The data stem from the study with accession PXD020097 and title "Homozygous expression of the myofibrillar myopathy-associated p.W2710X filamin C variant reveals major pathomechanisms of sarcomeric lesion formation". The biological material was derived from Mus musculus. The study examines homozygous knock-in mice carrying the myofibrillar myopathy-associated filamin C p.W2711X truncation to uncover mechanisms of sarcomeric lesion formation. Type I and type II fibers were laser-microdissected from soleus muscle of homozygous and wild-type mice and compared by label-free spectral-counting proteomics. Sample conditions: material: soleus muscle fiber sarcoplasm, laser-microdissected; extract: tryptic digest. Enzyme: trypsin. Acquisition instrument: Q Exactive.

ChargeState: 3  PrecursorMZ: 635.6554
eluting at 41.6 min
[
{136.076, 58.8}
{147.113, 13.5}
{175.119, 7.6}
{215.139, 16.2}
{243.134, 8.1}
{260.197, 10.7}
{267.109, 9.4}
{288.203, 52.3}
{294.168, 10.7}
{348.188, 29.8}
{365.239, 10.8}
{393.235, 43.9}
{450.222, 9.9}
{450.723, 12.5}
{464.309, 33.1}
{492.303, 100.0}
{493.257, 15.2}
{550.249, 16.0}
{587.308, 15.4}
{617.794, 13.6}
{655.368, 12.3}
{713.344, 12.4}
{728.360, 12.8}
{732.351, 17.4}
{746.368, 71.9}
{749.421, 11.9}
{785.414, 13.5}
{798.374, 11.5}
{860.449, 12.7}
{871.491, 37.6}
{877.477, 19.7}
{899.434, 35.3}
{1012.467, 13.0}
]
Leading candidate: RHVVYEDEQENFVLK
Probability correct: 99%
Formula: C85H129N23O27 | Share of listed intensity explained: 50% | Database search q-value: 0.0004 | Protein's organism: Mus musculus
Ion assignments:
147.113,y1 +K
260.197,y2 +L
749.421,y6
877.477,y7 +Q
294.168,b2 +RH
393.235,b3 +V
492.303,b4 +V
655.368,b5 +Y
899.434,b7 +ED
450.222,b7^2
860.449,y7-17
365.239,a3
464.309,a4
136.076,imm. Y